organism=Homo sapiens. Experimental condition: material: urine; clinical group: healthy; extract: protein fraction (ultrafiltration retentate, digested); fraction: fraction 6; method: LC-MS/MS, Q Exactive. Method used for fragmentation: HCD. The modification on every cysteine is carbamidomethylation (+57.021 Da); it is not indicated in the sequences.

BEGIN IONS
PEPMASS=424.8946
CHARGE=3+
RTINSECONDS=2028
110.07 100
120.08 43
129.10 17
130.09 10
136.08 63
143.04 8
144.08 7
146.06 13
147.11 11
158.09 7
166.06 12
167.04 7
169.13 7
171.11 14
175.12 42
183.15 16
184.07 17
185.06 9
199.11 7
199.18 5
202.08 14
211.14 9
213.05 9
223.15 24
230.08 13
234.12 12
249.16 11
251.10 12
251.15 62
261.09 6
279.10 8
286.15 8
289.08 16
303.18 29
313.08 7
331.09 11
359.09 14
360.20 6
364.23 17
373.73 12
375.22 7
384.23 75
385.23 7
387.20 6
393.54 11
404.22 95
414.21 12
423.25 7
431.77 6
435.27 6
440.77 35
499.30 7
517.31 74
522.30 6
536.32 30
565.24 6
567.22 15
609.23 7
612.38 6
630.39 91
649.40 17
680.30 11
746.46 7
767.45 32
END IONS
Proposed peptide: NDYLHLLTQR (confidence 99%)
PTMs: none
Formula: C56H89N17O17
Calculated monoisotopic mass: 1271.6622 Da
Error: -0.2 ppm
Share of listed intensity explained: 67%
Bond coverage: 8 of 9
Protein match: Fibrinogen alpha chain (FGA, P02671)
Protein's organism: Homo sapiens
Measured neutral mass: 1271.662 Da
Assigned peaks:
110.07 → imm. H
136.08 → imm. Y
158.09 → y1-17
175.12 → y1
202.08 → a2
213.05 → b2-17
223.15 → int(LH-28)
230.08 → b2
251.10 → int(DY-28)
251.15 → int(LH)
279.10 → int(DY)
286.15 → y2-17
303.18 → y2
364.23 → int(LHL)
375.22 → y6-18^2
384.23 → y6^2
387.20 → y3-17
404.22 → y3
414.21 → int(YLH)
431.77 → y7-18^2
440.77 → y7^2
499.30 → y4-18
517.31 → y4
522.30 → y8^2
612.38 → y5-18
630.39 → y5
767.45 → y6